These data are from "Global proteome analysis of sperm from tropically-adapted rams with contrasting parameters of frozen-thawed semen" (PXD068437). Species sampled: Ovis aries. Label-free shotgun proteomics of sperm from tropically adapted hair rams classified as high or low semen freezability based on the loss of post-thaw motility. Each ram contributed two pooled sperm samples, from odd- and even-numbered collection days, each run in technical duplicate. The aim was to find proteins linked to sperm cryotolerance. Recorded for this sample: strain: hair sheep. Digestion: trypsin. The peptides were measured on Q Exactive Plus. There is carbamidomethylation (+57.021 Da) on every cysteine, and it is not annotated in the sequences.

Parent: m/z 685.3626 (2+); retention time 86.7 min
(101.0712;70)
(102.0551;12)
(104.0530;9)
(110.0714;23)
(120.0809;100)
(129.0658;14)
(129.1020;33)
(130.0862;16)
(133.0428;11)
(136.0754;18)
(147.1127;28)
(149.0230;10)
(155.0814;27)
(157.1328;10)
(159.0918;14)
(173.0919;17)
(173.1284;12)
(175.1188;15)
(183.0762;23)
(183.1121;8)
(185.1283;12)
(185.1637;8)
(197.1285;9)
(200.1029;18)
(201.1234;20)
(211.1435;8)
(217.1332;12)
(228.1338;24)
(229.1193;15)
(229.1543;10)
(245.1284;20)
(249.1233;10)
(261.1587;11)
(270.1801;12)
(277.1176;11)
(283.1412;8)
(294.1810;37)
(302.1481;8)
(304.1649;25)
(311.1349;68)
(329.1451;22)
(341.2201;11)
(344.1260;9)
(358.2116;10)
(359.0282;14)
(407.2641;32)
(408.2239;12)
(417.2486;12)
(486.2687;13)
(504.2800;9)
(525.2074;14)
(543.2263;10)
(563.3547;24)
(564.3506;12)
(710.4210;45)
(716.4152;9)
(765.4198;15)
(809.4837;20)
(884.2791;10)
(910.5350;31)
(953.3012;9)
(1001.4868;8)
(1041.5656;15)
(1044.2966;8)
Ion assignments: 101.0712 = immonium Q, 102.0551 = a1, 104.0530 = immonium M, 120.0809 = immonium F, 129.1020 = y1-H2O, 130.0862 = y1-NH3, 147.1127 = y1, 173.0919 = a2, 173.1284 = internal TV-CO, 183.0762 = b2-H2O, 183.1121 = internal TV-H2O, 200.1029 = internal AQ, 201.1234 = internal TV, 261.1587 = internal LF, 270.1801 = internal GVL, 294.1810 = y2, 304.1649 = internal VFG, 311.1349 = b3-H2O, 329.1451 = b3, 407.2641 = y3, 417.2486 = internal FGVL, 543.2263 = b5-H2O, 563.3547 = y5, 710.4210 = y6, 809.4837 = y7, 910.5350 = y8, 1041.5656 = y9
Best hit: EAQMTVFGVLFK 0.99
Mods: none; Elemental formula: C64H100N14O17S; Mass error: -0.4 ppm; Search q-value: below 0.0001